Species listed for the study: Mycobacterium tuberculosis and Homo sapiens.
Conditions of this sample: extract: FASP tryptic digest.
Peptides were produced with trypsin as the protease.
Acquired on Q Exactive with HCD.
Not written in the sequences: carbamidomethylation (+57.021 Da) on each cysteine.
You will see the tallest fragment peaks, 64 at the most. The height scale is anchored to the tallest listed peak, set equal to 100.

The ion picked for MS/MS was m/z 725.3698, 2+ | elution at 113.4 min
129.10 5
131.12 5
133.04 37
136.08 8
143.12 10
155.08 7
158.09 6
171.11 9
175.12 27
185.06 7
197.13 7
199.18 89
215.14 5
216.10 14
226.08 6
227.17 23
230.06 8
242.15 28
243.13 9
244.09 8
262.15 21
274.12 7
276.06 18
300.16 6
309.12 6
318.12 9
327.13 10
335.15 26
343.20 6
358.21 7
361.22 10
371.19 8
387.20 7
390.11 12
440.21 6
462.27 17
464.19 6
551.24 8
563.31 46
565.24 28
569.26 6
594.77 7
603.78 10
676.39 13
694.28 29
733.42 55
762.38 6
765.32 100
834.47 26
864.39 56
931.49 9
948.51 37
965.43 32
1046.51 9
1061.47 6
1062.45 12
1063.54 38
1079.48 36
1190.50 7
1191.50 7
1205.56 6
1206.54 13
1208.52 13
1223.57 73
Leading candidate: IICDNTGITTVSR
How sure: 99%
Modified residues: only the fixed ones; Formula: C59H104N18O22S; Calculated monoisotopic mass: 1448.7293 Da; Matched intensity: 56%; Bonds covered: 11 of 12; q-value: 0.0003; Protein's organism: Homo sapiens; Order not shown by the fragments: none
Peak labels:
a2 199.18
y11 1223.57
y7 733.42
y5 563.31
y10 1063.54
imm(C(cam)) 133.04
y9 948.51
y1 175.12
y8 834.47
b2 227.17
y2 262.15
CD internal 276.06
y4 462.27
NT internal 216.10
y11-NH3 1206.54
y6 676.39
CDN internal 390.11
y11-NH3(2+) 603.78
GI-CO internal 143.12
y3 361.22
y9-NH3 931.49
GI internal 171.11
y10-NH3 1046.51
b3 387.20
IC internal 274.12
y7-H2O(2+) 358.21
IT-H2O internal 197.13
y11-H2O 1205.56
y1-NH3 158.09
IT internal 215.14
Probably mixed in: AGLENTVAETECR [z=2] - b3 242.15, y2 335.15, b4 371.19, y3 464.19, y4 565.24, y5 694.28, y6 765.32, y7 864.39, y8 965.43, y9 1079.48, y10 1208.52